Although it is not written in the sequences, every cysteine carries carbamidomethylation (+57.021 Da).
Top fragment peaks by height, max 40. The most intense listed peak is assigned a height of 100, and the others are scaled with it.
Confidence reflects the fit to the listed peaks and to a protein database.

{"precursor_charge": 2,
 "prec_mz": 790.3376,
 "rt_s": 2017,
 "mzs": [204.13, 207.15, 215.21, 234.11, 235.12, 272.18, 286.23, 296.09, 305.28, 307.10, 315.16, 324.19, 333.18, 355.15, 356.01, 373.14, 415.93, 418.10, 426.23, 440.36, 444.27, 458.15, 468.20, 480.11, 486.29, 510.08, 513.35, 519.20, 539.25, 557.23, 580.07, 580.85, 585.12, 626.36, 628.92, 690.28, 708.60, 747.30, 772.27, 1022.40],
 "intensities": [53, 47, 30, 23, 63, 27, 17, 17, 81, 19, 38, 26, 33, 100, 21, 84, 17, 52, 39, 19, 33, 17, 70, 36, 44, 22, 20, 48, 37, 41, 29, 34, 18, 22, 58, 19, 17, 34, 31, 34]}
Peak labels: 204.13 is y2, 333.18 is y3, 480.11 is y4, 690.28 is y6, 747.30 is y7, 1022.40 is y9, 580.07 is y10++, 628.92 is y11++, 324.19 is b2, 296.09 is a2
Best hit: YCPHCDGPLFEGK
Probability correct: 0.99
Chemical formula: C69H98N18O21S2
Theoretical neutral mass: 1578.6595 Da
Error: +0.7 ppm
Cleavages seen: 8 of 12
Neutral mass: 1578.661 Da
Termini: one end was not made by the enzyme
Order not shown by the fragments: Y1-C2, C5-D6, P8-L9, G12-K13

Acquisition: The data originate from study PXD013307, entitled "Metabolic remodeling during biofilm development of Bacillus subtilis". The specimen is from Bacillus subtilis subsp. subtilis NCIB 3610 = ATCC 6051 = DSM 10. Experimental condition: strain: NCIB 3610; material: pellicle biofilm cells; time: 32 h. Digest: trypsin. Acquired with HCD fragmentation. Fragment tolerance: 0.5 m/z.